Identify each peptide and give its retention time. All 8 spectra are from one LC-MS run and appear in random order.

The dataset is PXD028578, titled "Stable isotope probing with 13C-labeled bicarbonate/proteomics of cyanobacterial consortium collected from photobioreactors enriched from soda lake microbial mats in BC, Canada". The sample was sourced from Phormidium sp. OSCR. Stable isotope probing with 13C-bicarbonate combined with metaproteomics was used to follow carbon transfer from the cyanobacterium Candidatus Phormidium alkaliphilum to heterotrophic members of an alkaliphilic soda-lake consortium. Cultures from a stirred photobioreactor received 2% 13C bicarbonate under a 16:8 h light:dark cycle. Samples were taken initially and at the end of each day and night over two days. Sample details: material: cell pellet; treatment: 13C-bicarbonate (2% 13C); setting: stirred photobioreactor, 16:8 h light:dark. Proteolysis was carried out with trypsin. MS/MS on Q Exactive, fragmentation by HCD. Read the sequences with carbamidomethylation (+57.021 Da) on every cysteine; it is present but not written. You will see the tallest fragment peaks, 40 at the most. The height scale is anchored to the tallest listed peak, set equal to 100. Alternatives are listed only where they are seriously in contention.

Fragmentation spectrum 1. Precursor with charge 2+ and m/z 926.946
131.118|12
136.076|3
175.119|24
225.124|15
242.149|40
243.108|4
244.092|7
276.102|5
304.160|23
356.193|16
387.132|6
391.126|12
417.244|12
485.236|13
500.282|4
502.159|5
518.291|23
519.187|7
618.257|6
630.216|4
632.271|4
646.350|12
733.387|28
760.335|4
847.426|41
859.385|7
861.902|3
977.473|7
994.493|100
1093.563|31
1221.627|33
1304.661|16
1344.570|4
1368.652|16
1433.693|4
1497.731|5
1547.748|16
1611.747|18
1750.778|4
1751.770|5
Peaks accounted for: 175.12 is y1 +R | 304.16 is y2 +E | 417.24 is y3 +L | 518.29 is y4 +T | 646.35 is y5 +Q | 733.39 is y6 +S | 847.43 is y7 +N | 994.49 is y8 +F | 1093.56 is y9 +V | 1221.63 is y10 +Q | 1368.65 is y11 +M(ox) | 1611.75 is y13 +NE | 242.15 is b2 +IQ | 356.19 is b3 +N | 485.24 is b4 +E | 632.27 is b5 +M(ox) | 760.34 is b6 +Q | 500.28 is y4-H2O | 977.47 is y8-NH3 | 1304.66 is y11-CH4SO | 1433.69 is y12-CH4SO | 1547.75 is y13-CH4SO | 861.90 is y14-NH3++ | 225.12 is b2-NH3 | 243.11 is QN internal | 244.09 is NE internal | 276.10 is M(ox)Q internal | 391.13 is NEM(ox) internal | 519.19 is QNEM(ox) internal
Candidate: IQNEM(ox)QVFNSQTLER - 99%
Elution time: 103.3 minutes

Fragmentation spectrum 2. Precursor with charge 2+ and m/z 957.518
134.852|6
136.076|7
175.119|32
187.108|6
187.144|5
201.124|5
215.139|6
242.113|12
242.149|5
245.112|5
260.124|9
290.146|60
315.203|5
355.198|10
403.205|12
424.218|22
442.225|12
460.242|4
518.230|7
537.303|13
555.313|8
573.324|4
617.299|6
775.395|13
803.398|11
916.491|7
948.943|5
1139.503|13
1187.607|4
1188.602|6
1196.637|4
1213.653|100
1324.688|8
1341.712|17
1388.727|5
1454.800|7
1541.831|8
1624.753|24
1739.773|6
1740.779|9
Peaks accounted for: 175.12 is y1 +R | 403.21 is y3 +NN | 518.23 is y4 +D | 617.30 is y5 +V | 803.40 is y7 +SV | 916.49 is y8 +L | 1213.65 is y11 +PSL | 1341.71 is y12 +Q | 1454.80 is y13 +L | 1541.83 is y14 +S | 260.12 is b3 +SAT | 460.24 is b5 +LS | 573.32 is b6 +L | 1196.64 is y11-NH3 | 1324.69 is y12-NH3 | 242.11 is b3-H2O | 355.20 is b4-H2O | 442.23 is b5-H2O | 555.31 is b6-H2O | 187.11 is SV internal | 187.14 is TL-CO internal | 201.12 is LS internal | 215.14 is TL internal | 242.15 is LQ internal
Candidate: SATLSLQPSLLSVVDNNR - 99%
Elution time: 179.8 minutes

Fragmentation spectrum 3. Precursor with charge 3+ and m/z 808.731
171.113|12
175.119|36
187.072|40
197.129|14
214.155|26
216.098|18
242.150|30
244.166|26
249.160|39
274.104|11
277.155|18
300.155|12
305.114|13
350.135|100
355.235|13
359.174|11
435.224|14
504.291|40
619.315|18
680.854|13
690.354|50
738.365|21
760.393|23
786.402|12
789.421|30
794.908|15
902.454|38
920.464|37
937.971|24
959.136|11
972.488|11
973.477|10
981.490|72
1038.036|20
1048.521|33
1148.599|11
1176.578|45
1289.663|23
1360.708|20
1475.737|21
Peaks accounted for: 175.12 is y1 +R | 504.29 is y4 +SNK | 619.32 is y5 +D | 690.35 is y6 +A | 789.42 is y7 +V | 920.46 is y8 +M | 1048.52 is y9 +Q | 1176.58 is y10 +Q | 1289.66 is y11 +L | 1360.71 is y12 +A | 680.85 is y12++ | 1475.74 is y13 +D | 738.37 is y13++ | 794.91 is y14++ +L | 902.45 is y16++ +SQ | 937.97 is y17++ +A | 981.49 is y18++ +S | 1038.04 is y19++ +L | 187.07 is b2 +GE | 350.14 is b3 +Y | 786.40 is y14-NH3++ | 972.49 is y18-H2O++ | 171.11 is VA internal | 214.16 is QL-CO internal | 216.10 is SQ internal | 242.15 is QL internal | 249.16 is YL-CO internal | 274.10 is ADS internal | 277.16 is YL internal | 300.16 is LDA internal | 359.17 is QMV internal | 435.22 is YLSA internal
Candidate: GEYLSASQLDALQQMVADSNKR - 99%
Elution time: 196.2 minutes

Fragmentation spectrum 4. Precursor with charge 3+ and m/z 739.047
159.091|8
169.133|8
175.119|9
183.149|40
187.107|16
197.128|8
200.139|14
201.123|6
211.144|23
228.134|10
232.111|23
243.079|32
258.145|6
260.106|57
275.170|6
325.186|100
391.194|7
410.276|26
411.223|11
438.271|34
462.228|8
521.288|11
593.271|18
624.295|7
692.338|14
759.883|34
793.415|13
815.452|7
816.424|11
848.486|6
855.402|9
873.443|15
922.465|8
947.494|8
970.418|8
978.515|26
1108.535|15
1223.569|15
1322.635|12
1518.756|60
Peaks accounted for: 275.17 is y2 +QK | 793.42 is y6 | 922.47 is y7 +E | 1108.54 is y8 +W | 1223.57 is y9 +D | 1322.64 is y10 +V | 1518.76 is y12 +PV | 759.88 is y12++ | 816.42 is y13++ +L | 873.44 is y14++ +N | 978.52 is y16++ +PI | 260.11 is b2 +VC | 258.15 is y2-NH3 | 232.11 is a2 | 169.13 is PV-CO internal | 183.15 is PI-CO internal | 197.13 is PV internal | 200.14 is IN-CO internal | 211.14 is PI internal | 228.13 is IN internal | 325.19 is PIN internal | 411.22 is PVVD internal | 438.27 is PINL internal | 159.09 is Imm-W
Candidate: VCPINLPVVDWEFNKEQK - 99%
Elution time: 168.9 minutes

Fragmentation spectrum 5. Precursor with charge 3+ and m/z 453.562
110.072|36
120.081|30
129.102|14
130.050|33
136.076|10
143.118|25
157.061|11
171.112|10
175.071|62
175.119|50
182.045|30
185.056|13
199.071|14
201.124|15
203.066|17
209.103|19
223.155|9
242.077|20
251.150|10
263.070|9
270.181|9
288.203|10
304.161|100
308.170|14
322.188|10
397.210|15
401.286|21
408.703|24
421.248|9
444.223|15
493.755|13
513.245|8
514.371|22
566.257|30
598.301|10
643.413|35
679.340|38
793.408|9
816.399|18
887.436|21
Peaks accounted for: 175.12 is y1 +R | 304.16 is y2 +E | 566.26 is y4 +FD | 679.34 is y5 +I | 816.40 is y6 +H | 408.70 is y6++ | 887.44 is y7 +A | 444.22 is y7++ | 493.76 is y8++ +V | 203.07 is b2 +DS | 397.21 is b8++ | 185.06 is b2-H2O | 242.08 is b3-H2O | 175.07 is a2 | 143.12 is GL-CO internal | 171.11 is GL internal | 209.10 is AH internal | 223.16 is HI-CO internal | 251.15 is HI internal | 270.18 is GLV internal | 308.17 is VAH internal | 322.19 is AHI internal | 513.25 is HIFD internal | 110.07 is Imm-H | 120.08 is Imm-F
Candidate: DSGLVAHIFDER - 99%
Elution time: 138.9 minutes

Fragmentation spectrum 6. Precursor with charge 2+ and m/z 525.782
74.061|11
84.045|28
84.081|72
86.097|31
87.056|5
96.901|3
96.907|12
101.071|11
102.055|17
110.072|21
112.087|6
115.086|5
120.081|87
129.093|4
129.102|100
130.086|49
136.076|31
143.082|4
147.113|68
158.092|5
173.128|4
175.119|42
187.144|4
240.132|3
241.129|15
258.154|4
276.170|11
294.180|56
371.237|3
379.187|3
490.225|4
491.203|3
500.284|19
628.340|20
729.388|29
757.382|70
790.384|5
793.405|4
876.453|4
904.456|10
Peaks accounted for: 147.11 is y1 +K | 294.18 is y2 +F | 793.41 is y6 | 258.15 is b2 +TR | 371.24 is b3 +L | 500.28 is b4 +E | 628.34 is b5 +Q | 757.38 is b6 +E | 904.46 is b7 +F | 129.10 is y1-H2O | 130.09 is y1-NH3 | 276.17 is y2-H2O | 241.13 is b2-NH3 | 74.06 is a1 | 729.39 is a6 | 876.45 is a7 | 84.05 is Imm-E-H2O | 84.08 is Imm-K-NH3 | 86.10 is Imm-L/I | 101.07 is Imm-Q | 102.06 is Imm-E | 112.09 is Imm-R-NH3 | 120.08 is Imm-F
Candidate: TRLEQEFK - 99%
Elution time: 57.9 minutes

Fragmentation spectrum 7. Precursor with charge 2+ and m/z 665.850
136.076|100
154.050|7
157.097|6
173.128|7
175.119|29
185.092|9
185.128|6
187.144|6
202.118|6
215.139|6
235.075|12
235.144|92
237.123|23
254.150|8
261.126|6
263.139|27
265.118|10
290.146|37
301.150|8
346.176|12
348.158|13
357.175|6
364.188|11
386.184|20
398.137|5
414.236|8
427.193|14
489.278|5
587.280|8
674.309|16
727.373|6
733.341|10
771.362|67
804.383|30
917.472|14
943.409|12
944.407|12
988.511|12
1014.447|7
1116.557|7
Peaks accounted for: 175.12 is y1 +R | 489.28 is y4 +VQS | 733.34 is y6 +ED | 804.38 is y7 +A | 917.47 is y8 +I | 988.51 is y9 +A | 1116.56 is y11 +GA | 215.14 is b2 +LT | 414.24 is b5 +GAA | 587.28 is y5-NH3 | 254.15 is b3-H2O | 187.14 is a2 | 301.15 is TGAA internal
Candidate: LTGAAIAEDVQSR - 99%
Elution time: 95.0 minutes

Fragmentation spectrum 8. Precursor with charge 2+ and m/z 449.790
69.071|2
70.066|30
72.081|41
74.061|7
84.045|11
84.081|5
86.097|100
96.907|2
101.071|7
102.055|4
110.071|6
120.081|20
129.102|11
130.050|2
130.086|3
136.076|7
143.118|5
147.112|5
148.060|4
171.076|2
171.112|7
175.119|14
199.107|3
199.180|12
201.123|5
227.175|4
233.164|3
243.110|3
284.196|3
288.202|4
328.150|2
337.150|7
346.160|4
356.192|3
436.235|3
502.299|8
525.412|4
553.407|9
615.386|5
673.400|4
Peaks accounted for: 147.11 is y1 +K | 502.30 is y4 +NQL | 615.39 is y5 +I | 171.11 is b2 +LG | 284.20 is b3 +L | 129.10 is y1-H2O | 130.09 is y1-NH3 | 143.12 is a2 | 356.19 is INQ internal | 84.05 is Imm-Q-NH3 | 84.08 is Imm-K-NH3 | 86.10 is Imm-L/I | 101.07 is Imm-Q
Candidate: LGLINQLK - 95%
Elution time: 113.1 minutes